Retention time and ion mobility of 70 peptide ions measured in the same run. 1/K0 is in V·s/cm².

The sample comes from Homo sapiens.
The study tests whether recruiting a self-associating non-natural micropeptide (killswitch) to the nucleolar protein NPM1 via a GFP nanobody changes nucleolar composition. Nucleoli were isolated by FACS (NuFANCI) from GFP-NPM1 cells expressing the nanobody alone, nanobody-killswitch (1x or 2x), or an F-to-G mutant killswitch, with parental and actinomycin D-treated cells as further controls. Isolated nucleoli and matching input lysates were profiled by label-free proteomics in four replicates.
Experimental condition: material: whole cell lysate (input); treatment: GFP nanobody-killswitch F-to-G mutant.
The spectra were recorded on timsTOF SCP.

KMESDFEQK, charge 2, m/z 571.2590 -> 1/K0 0.894, RT 12.9 min
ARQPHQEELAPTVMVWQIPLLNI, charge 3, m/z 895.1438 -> 1/K0 0.962, RT 63.0 min
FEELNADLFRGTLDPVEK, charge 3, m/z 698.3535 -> 1/K0 0.884, RT 46.7 min
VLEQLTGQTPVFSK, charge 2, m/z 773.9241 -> 1/K0 1.049, RT 37.9 min
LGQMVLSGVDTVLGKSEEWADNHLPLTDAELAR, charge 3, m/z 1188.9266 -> 1/K0 1.239, RT 60.5 min
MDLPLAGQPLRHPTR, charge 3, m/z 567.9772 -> 1/K0 0.905, RT 31.5 min
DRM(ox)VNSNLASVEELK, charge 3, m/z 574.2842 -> 1/K0 0.854, RT 32.5 min
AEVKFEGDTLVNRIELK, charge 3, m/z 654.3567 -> 1/K0 0.940, RT 38.4 min
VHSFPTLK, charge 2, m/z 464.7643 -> 1/K0 0.841, RT 21.9 min
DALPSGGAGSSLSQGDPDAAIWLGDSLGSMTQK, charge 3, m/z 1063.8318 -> 1/K0 1.178, RT 54.6 min
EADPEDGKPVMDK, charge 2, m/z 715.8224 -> 1/K0 0.984, RT 13.9 min
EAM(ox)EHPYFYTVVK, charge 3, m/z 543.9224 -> 1/K0 0.873, RT 34.5 min
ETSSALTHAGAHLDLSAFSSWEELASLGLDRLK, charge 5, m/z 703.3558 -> 1/K0 1.019, RT 61.5 min
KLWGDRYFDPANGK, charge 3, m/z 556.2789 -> 1/K0 0.838, RT 29.8 min
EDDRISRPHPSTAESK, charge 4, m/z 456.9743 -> 1/K0 0.801, RT 11.4 min
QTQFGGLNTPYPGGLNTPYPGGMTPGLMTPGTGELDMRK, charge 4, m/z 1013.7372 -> 1/K0 1.181, RT 50.7 min
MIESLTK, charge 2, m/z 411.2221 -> 1/K0 0.788, RT 20.1 min
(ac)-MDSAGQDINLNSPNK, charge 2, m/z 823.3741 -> 1/K0 1.124, RT 31.8 min
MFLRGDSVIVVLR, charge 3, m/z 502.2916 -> 1/K0 0.812, RT 44.2 min
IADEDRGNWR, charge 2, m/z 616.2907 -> 1/K0 0.908, RT 14.4 min
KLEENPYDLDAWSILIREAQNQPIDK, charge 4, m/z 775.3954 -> 1/K0 0.967, RT 54.8 min
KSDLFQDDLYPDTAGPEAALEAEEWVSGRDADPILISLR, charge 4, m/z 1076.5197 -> 1/K0 1.040, RT 61.2 min
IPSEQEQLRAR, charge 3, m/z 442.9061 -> 1/K0 0.736, RT 15.5 min
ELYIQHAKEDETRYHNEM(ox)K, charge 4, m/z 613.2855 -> 1/K0 0.843, RT 19.2 min
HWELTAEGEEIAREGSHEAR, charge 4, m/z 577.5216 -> 1/K0 0.850, RT 30.9 min
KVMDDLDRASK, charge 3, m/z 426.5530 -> 1/K0 0.735, RT 14.7 min
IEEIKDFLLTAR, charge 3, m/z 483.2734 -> 1/K0 0.763, RT 42.7 min
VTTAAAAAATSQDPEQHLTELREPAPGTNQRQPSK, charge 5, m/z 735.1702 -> 1/K0 1.014, RT 28.3 min
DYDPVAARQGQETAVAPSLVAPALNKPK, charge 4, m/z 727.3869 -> 1/K0 1.012, RT 37.2 min
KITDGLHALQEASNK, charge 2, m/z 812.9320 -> 1/K0 1.087, RT 27.0 min
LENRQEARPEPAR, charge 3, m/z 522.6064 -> 1/K0 0.842, RT 11.0 min
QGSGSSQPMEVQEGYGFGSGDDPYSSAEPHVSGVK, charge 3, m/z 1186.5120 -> 1/K0 1.085, RT 35.7 min
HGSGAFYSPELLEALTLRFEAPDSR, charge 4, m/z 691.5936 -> 1/K0 0.932, RT 57.1 min
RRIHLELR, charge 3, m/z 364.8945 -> 1/K0 0.720, RT 15.9 min
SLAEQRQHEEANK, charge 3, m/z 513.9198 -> 1/K0 0.773, RT 10.6 min
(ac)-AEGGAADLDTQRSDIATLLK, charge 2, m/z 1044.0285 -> 1/K0 1.284, RT 44.0 min
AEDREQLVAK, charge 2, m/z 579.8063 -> 1/K0 0.916, RT 12.6 min
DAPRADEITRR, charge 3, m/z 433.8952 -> 1/K0 0.728, RT 13.3 min
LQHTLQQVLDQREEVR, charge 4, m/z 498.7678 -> 1/K0 0.809, RT 29.6 min
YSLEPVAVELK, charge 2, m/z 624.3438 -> 1/K0 0.925, RT 40.1 min
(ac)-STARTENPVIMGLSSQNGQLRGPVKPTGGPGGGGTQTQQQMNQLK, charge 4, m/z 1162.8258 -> 1/K0 1.231, RT 38.0 min
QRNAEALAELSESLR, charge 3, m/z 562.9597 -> 1/K0 0.859, RT 36.7 min
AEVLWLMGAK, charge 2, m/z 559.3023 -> 1/K0 0.862, RT 46.0 min
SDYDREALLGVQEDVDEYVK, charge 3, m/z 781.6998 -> 1/K0 0.936, RT 44.6 min
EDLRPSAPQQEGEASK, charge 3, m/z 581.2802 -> 1/K0 0.816, RT 14.9 min
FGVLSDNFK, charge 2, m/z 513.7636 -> 1/K0 0.836, RT 35.8 min
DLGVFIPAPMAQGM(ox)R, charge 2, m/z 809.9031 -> 1/K0 1.056, RT 48.0 min
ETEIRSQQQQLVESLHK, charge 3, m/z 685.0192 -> 1/K0 0.924, RT 25.9 min
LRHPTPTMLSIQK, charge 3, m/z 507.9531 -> 1/K0 0.805, RT 24.8 min
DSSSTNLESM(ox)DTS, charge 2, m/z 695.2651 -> 1/K0 0.947, RT 22.3 min
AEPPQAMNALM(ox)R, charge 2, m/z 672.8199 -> 1/K0 0.954, RT 25.3 min
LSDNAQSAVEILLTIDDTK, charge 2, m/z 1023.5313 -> 1/K0 1.199, RT 57.4 min
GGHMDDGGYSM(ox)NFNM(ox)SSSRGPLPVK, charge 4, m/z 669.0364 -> 1/K0 0.924, RT 36.6 min
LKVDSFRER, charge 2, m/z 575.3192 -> 1/K0 0.931, RT 16.8 min
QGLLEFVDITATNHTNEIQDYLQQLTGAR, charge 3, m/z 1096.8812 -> 1/K0 1.099, RT 62.5 min
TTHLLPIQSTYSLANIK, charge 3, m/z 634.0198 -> 1/K0 0.962, RT 42.9 min
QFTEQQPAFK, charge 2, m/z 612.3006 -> 1/K0 0.907, RT 22.9 min
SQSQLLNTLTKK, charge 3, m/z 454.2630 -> 1/K0 0.725, RT 27.8 min
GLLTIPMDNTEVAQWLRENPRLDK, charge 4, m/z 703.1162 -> 1/K0 0.906, RT 53.3 min
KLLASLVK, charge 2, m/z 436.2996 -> 1/K0 0.808, RT 26.2 min
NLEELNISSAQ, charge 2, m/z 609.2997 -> 1/K0 0.921, RT 34.6 min
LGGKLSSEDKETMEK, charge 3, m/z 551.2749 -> 1/K0 0.848, RT 13.9 min
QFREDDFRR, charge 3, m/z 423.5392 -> 1/K0 0.723, RT 15.2 min
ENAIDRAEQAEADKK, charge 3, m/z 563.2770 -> 1/K0 0.825, RT 16.5 min
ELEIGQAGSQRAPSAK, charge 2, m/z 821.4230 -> 1/K0 1.119, RT 19.2 min
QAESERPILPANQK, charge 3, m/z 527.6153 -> 1/K0 0.843, RT 17.7 min
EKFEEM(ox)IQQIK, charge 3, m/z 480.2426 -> 1/K0 0.777, RT 35.6 min
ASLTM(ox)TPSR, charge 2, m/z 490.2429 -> 1/K0 0.802, RT 16.8 min
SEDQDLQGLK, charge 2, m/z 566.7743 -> 1/K0 0.882, RT 19.1 min
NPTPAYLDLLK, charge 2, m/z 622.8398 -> 1/K0 0.929, RT 44.2 min